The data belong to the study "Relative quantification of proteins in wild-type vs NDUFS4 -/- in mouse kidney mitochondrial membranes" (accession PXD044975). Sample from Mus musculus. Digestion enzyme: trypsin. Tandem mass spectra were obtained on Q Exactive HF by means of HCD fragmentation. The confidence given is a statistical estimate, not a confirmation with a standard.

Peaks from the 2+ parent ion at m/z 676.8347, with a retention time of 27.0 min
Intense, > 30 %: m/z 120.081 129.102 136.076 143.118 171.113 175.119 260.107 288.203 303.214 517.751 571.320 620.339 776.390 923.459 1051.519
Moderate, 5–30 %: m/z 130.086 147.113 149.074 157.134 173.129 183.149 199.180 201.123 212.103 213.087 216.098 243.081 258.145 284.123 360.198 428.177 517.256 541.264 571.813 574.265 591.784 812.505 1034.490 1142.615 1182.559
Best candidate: GIMQFTNEEKR
Match probability: 0.99
Molecular formula: C57H93N17O19S; Calculated mass: 1351.6554 Da; Share of listed intensity explained: 54%; Source protein: 2-oxoglutarate dehydrogenase complex component E1 (Ogdh, Q60597); Taxon: Mus musculus
What each peak is: y7 at 923.459, a2 at 143.118, y1 at 175.119, y6 at 776.390, internal-MQ at 260.107, y8 at 1051.519, b2 at 171.113, imm(F) at 120.081, y2 at 303.214, y8-NH3++ at 517.751, y9 at 1182.559, y9++ at 591.784, y8-H2O++ at 517.256, y8-NH3 at 1034.490, internal-EK at 258.145, internal-TN at 216.098